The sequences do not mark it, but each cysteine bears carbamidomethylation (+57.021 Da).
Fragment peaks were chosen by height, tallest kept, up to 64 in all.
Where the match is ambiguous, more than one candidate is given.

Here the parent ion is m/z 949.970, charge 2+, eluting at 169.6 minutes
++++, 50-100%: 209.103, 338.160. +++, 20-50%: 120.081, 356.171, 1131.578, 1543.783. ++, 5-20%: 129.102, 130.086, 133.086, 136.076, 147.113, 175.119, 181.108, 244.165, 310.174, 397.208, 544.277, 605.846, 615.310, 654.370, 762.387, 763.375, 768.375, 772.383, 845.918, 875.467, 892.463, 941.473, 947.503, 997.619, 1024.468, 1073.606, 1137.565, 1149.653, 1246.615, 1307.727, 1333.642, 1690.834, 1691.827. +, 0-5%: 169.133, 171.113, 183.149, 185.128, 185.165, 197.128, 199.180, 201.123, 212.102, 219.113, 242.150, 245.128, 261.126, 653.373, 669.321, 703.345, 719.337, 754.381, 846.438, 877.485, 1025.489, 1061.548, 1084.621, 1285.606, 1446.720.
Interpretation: HAFPLSN[Deamidated]GQALFAFSYK [very strong]
Protein match: Phosphatidylinositol-3-phosphate phosphatase MTMR1 (MTMR1, Q13613)
Species: Homo sapiens
Residues the ladder does not order: H1-A2, G8-A10
Explained peaks: [(120.081, "F immonium"), (129.102, "y1-18"), (130.086, "y1-17"), (136.076, "Y immonium"), (147.113, "y1"), (181.108, "a2"), (185.128, "internal AL"), (201.123, "internal LS"), (209.103, "b2"), (219.113, "internal AF"), (245.128, "internal FP"), (310.174, "y2"), (338.160, "b3-18"), (356.171, "b3"), (397.208, "y3"), (544.277, "y4"), (615.310, "y5"), (762.387, "y6"), (763.375, "y14-18^2"), (768.375, "b7"), (772.383, "y14^2"), (845.918, "y15^2"), (875.467, "y7"), (941.473, "precursor-17^2"), (1024.468, "b10"), (1131.578, "y10"), (1137.565, "b11"), (1246.615, "y11"), (1333.642, "y12"), (1446.720, "y13"), (1543.783, "y14"), (1690.834, "y15"), (1691.827, "y15 iso1")]

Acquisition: Species of origin: Homo sapiens. Recorded for this sample: run type: fraction series; strain: HEK293; material: cells; dose: 250 µg peptide; fraction: 05. The proteins had been digested by trypsin. The spectra were recorded with HCD fragmentation.